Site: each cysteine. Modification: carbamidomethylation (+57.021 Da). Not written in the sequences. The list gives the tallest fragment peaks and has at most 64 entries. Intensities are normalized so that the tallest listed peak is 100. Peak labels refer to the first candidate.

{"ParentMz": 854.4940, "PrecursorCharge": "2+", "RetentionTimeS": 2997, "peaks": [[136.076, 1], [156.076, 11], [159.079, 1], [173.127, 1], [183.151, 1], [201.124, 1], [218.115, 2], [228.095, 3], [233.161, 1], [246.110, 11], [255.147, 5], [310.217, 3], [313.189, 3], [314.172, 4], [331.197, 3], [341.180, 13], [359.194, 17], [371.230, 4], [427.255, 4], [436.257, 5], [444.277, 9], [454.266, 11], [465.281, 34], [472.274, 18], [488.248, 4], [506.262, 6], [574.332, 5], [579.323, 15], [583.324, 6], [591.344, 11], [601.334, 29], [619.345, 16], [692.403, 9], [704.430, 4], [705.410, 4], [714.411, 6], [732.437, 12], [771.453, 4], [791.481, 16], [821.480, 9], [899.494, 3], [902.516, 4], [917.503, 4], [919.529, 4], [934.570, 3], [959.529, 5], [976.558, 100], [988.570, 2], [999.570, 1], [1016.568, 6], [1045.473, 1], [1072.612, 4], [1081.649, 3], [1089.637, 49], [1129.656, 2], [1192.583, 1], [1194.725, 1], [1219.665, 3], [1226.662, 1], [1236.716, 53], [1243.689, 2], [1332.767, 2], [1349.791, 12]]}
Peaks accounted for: y1 = 156.076, b2 = 159.079, internal SL-CO = 173.127, internal SL = 201.124, a3 = 218.115, b3-H2O = 228.095, b3 = 246.110, y2 = 255.147, a4 = 331.197, b4-H2O = 341.180, b4 = 359.194, internal GSLL = 371.230, a5 = 444.277, b5-H2O = 454.266, y4 = 465.281, b5 = 472.274, y5 = 579.323, a6 = 591.344, b6-H2O = 601.334, b6 = 619.345, y6 = 692.403, a7 = 704.430, b7-H2O = 714.411, b7 = 732.437, b8-H2O = 771.453, y7 = 791.481, b9-H2O = 899.494, y8-NH3 = 902.516, b9 = 917.503, y8 = 919.529, y9-NH3 = 959.529, y9 = 976.558, b10-NH3 = 999.570, b10 = 1016.568, y10-NH3 = 1072.612, y10 = 1089.637, b11 = 1129.656, y11-NH3 = 1219.665, b12-NH3 = 1226.662, y11 = 1236.716, b12 = 1243.689, y12-NH3 = 1332.767, y12 = 1349.791
Best hit: TGSLLFIGQVLNPLVH - confident
Mods: none | Molecular formula: C80H130N20O21 | Theoretical neutral mass: 1706.9719 Da | Precursor mass error: +0.9 ppm | Bonds covered: 13 of 15 | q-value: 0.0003 | Order taken from the database: T1-G2, P13-L14

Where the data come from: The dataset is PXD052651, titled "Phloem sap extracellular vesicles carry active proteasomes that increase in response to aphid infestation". organism=Cucumis melo var. momordica. Recorded for this sample: material: phloem sap extracellular vesicles. The proteins underwent trypsin digestion. Mass spectrometer: TripleTOF 5600.